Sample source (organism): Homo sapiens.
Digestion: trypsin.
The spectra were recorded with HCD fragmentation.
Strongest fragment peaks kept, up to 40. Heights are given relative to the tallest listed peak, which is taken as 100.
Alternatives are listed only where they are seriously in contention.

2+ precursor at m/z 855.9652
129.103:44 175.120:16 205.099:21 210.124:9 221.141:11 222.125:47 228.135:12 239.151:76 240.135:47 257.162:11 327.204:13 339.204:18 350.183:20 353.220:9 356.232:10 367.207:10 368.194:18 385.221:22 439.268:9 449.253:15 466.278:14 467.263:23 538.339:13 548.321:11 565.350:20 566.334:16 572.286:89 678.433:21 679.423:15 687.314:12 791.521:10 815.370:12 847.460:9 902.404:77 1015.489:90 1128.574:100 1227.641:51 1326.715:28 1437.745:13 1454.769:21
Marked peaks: 175.120 y1; 572.286 y4; 687.314 y5; 815.370 y6; 902.404 y7; 1015.489 y8; 1128.574 y9; 1227.641 y10; 1326.715 y11; 1454.769 y12; 257.162 b2; 385.221 b3; 1437.745 y12-NH3; 239.151 b2-H2O; 240.135 b2-NH3; 367.207 b3-H2O; 368.194 b3-NH3; 466.278 b4-H2O; 467.263 b4-NH3; 565.350 b5-H2O; 566.334 b5-NH3; 678.433 b6-H2O; 679.423 b6-NH3; 791.521 b7-H2O; 847.460 precursor-NH3 2+; 228.135 internal-QV; 327.204 internal-QVV; 356.232 internal-KQV
Match: QKQVVILSQDSFYR
Est. probability: 99%
Lower-ranked matches: -
Chemical formula: C77H123N21O23
Monoisotopic mass: 1709.9101 Da
Precursor error: +3.4 ppm
Explained intensity: 79%
From protein: Uridine-cytidine kinase 2 (UCK2, Q9BZX2)
Position in protein: 53-66
Protein's organism: Homo sapiens
Neutral mass: 1709.916 Da
Residues the ladder does not order: Q1-K2, S11-Y13